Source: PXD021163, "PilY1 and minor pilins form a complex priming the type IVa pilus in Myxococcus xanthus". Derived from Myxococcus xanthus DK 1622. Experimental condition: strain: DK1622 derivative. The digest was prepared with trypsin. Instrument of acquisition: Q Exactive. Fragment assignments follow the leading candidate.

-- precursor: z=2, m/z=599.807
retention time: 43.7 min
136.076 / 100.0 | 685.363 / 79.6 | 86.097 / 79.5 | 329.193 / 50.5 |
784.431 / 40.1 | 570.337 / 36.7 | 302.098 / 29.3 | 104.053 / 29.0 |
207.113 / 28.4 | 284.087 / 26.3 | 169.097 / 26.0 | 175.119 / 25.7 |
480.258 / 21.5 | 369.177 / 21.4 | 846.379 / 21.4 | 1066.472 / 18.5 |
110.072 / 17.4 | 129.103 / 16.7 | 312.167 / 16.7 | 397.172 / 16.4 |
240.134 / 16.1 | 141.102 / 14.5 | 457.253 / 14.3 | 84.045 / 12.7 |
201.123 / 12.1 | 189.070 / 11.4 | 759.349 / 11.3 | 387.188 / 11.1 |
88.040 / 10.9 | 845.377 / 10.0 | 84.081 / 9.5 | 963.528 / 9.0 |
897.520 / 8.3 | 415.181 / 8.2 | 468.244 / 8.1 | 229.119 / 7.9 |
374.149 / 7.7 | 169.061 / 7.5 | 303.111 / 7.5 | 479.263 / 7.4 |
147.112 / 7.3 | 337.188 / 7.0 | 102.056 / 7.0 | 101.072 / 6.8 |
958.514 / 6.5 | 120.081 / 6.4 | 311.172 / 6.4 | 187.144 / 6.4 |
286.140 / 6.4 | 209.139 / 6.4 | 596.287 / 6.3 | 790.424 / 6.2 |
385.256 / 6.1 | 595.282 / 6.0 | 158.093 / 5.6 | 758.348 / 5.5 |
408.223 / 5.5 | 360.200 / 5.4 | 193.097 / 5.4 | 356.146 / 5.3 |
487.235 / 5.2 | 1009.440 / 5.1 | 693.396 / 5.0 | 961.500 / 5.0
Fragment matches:
175.119: y1
329.193: y3
457.253: y4
570.337: y5
685.363: y6
784.431: y7
897.520: y8
302.098: b3
415.181: b4
158.093: y1-NH3
312.167: y3-NH3
169.061: b2-H2O
284.087: b3-H2O
397.172: b4-H2O
102.056: a1
387.188: a4
201.123: DL-CO internal
229.119: DL internal
286.140: GDL internal
84.045: immonium E-H2O
86.097: immonium L/I
88.040: immonium D
101.072: immonium Q
ID: EGDLVDLQPGR [99%]
Modified residues: none; Molecular formula: C50H83N15O19; Intensity explained: 49%; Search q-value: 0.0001; Source protein: Glutamine--fructose-6-phosphate aminotransferase [isomerizing] (glmS, Q1DF02); Location: 226-236; Protein's organism: Myxococcus xanthus; Precursor neutral mass: 1197.599 Da
Looks chimeric with: MGYSYDGFTR (2+), giving b2 189.070, y4 480.258, y5 595.282, y6 758.348, y7 845.377